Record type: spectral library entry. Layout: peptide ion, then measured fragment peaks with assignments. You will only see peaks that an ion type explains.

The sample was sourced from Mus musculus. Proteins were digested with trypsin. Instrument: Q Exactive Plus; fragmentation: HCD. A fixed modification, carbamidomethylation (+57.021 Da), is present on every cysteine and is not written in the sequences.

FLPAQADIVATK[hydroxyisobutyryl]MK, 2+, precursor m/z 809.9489
101.071 / 32.60 <imm Q>, 120.081 / 87.53 <imm F>, 129.102 / 19.85 <y1-18>, 130.086 / 25.92 <y1-17>, 147.112 / 26.29 <y1>, 233.166 / 61.99 <a2>
261.160 / 21.63 <b2>, 278.156 / 28.01 <y2>, 297.156 / 100.00 <int(PAQ)>, 315.130 / 17.96 <int(QAD)>, 328.189 / 14.51 <int(DIV)>, 368.194 / 37.08 <int(PAQA)>
483.219 / 61.59 <int(PAQAD)>, 492.286 / 33.11 <y3>, 586.823 / 17.10 <y10-18^2>, 593.334 / 66.46 <y4>, 596.304 / 21.25 <int(PAQADI)>, 664.370 / 72.15 <y5>
679.878 / 15.29 <y12^2>, 763.441 / 81.05 <y6>, 801.444 / 18.24 <p-17^2>, 801.948 / 28.93 <p-17^2 M+1>, 876.523 / 35.90 <y7>, 991.559 / 55.02 <y8>
1062.595 / 74.76 <y9>, 1173.627 / 20.43 <y10-17>, 1190.649 / 34.14 <y10>, 1261.677 / 35.38 <y11>, 1358.729 / 16.18 <y12>
Probability correct: 0.90